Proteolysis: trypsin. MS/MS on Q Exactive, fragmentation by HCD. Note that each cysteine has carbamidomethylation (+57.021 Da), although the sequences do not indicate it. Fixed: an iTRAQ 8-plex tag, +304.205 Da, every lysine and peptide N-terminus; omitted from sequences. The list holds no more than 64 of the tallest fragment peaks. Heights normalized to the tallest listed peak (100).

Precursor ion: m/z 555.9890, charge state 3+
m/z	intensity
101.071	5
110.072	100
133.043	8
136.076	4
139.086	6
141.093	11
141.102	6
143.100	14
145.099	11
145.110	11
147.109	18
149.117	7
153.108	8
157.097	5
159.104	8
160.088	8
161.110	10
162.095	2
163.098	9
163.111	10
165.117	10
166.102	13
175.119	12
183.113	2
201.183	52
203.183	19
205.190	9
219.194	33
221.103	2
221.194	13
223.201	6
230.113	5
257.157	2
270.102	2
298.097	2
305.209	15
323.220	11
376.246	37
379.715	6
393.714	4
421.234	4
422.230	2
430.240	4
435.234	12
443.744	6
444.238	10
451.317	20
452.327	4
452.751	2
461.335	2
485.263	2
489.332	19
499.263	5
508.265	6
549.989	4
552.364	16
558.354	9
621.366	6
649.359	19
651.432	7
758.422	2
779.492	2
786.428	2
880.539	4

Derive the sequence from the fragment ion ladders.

Taking the precursor at m/z 555.9890 with its charge of 3+, we get a neutral mass of 1664.945 Da.

y series read C-terminus first; origin at water plus a proton (19.018):
y1 451.317: +432.299 = K(+304.21)
y2 552.364: +101.047 = T
y3 651.432: +99.068 = V
y4 779.492: +128.060 = Q
y5 880.539: +101.047 = T
From the last y ion to the intact peptide (MH+): 785.41 = a stretch of undetermined residues

The b-ion series, read from the N-terminus, with a start of 1.007 (one proton):
b1 376.246: +375.239 = A with the terminal +304.21
b2 489.332: +113.086 = L/I
b3 649.359: +160.027 = C(+57.02)
b4 786.428: +137.069 = H

The peptide that matches is AICHTQVTK, with a calculated mass of 1664.949 Da. Note that the steps do not separate L from I.

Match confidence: high, 99%
Fragment assignments: 101.071 = Q immonium | 110.072 = H immonium | 133.043 = C(cam) immonium | 305.209 = whole tag | 376.246 = b1+ | 393.714 = b4++ | 435.234 = b5-H2O++ | 444.238 = b5++ | 451.317 = y1+ | 461.335 = a2+ | 489.332 = b2+ | 499.263 = b6-H2O++ | 508.265 = b6++ | 549.989 = p-H2O+++ | 552.364 = y2+ | 621.366 = a3+ | 649.359 = b3+ | 651.432 = y3+ | 758.422 = a4+ | 779.492 = y4+ | 786.428 = b4+ | 880.539 = y5+